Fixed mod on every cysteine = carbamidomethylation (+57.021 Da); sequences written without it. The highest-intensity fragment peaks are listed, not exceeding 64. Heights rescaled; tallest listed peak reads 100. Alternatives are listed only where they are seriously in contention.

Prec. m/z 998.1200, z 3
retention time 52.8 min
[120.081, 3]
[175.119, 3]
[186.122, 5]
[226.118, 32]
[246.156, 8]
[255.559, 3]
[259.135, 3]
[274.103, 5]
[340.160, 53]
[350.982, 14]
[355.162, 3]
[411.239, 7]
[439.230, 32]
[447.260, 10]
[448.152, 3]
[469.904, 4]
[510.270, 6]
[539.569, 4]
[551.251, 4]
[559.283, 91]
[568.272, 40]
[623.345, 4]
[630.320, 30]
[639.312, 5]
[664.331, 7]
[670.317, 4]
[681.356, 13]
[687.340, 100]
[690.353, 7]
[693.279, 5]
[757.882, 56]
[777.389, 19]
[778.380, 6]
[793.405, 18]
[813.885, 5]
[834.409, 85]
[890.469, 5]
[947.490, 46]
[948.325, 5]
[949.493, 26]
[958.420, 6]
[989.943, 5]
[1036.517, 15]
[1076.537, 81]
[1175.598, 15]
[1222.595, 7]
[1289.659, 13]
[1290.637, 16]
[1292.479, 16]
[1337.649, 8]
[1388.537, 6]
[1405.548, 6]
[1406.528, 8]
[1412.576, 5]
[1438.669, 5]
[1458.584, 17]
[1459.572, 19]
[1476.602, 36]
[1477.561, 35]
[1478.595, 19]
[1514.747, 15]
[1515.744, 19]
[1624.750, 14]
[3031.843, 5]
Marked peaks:
y7 687.340
y5 559.283
y8 834.409
y10 1076.537
y14^2 757.882
int(PQN) 340.160
y9 947.490
int(PQNVE) 568.272
int(PQ) 226.118
int(PQNV) 439.230
y6 630.320
b13 1478.595
y14 M+1 1515.744
y15^2 793.405
y11 1175.598
y14 1514.747
int(PQNVEL) 681.356
y12 1289.659
y2 246.156
y7-NH3 670.317
int(GQM(+15.99)D) 448.152
y1 175.119
imm F 120.081
Proposed sequence: CGVGQM(+15.99)DWTQDLAPQNVELFGAPSEAR
Estimated confidence: highly likely
Modified residues: oxidation on M6; Formula: C127H194N36O44S2; Precursor mass error: -3.7 ppm; Explained intensity: 67%

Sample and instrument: The biological source of the sample is Homo sapiens. Fragmentation technique: HCD.